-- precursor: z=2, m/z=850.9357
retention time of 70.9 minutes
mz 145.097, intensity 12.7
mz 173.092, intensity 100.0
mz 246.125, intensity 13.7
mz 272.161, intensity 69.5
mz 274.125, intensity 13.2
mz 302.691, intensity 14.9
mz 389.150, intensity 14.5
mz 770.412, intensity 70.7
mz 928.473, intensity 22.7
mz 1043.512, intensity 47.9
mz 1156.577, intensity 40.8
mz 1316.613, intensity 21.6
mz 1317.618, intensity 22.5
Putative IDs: {"TAVIC[Carbamidomethyl]LDSAPGAEVAAR": 0.90}
Modified residues: carbamidomethylation on C5 | Bond coverage: 7 of 16 | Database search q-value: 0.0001 | Neutral mass: 1699.857 Da | Order not fixed by the main ion series: T1-A2, C5-L6, S8-A9, P10-A12, E13-R17
Assignments:
145.097 → a2
173.092 → b2
272.161 → b3
389.150 → int(C[Carbamidomethyl]LD)
770.412 → y8
928.473 → y10
1043.512 → y11
1156.577 → b12
1316.613 → y13
1317.618 → y13 M+1

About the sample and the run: Sample from Microbacterium sp. LEw-1055. Conditions of this sample: strain: Viu22. Protein cleavage by trypsin. Run on Q Exactive HF.